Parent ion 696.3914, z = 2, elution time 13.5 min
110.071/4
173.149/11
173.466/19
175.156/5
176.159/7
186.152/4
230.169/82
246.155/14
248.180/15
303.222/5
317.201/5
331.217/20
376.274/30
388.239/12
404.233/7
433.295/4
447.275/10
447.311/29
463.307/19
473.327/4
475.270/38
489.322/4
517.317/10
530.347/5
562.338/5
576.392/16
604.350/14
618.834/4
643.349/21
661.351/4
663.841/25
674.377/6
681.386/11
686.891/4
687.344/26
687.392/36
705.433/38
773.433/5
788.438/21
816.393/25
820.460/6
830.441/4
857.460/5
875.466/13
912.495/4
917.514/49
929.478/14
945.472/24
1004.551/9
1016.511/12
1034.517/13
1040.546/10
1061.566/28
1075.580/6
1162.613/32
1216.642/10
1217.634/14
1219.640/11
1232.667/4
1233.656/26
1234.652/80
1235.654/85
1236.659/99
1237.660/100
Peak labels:
  376.274 y1 +K(tmt)
  463.307 y2 +S
  576.392 y3 +L
  705.433 y4 +E
  820.460 y5 +D
  917.514 y6 +P
  1004.551 y7 +S
  1061.566 y8 +G
  331.217 b1 +(tmt)-T
  388.239 b2 +G
  475.270 b3 +S
  687.344 b5 +PD
  816.393 b6 +E
  929.478 b7 +L
  1016.511 b8 +S
  303.222 a1
  447.275 a3
  687.392 precursor-H2O 2+
  230.169 intact tag
Suggested sequence: (tmt)-TGSPDELSK(tmt) [99%]
Molecular formula: C54[13C]8H104N12[15N]2O21; Theoretical neutral mass: 1390.7710 Da; From protein: Large ribosomal subunit protein mL38 (CTHT_0028920, G0S7V2); Protein positions: 83-91; Order not shown by the fragments: none

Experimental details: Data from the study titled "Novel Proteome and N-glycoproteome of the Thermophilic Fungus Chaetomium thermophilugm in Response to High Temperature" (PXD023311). In terms of species, the sample is from Thermochaetoides thermophila. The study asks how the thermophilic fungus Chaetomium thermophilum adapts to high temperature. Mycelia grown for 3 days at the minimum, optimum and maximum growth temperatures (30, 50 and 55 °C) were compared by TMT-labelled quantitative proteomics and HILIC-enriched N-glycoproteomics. Sample conditions: strain: CGMCC 3.17990; material: mycelium; medium: CCM medium; time: 3 days growth; temperature: 30, 50 and 55 °C mixed in one TMT set; fraction: 9. For digestion, trypsin was used. Instrument: Q Exactive Plus (fragmentation by HCD).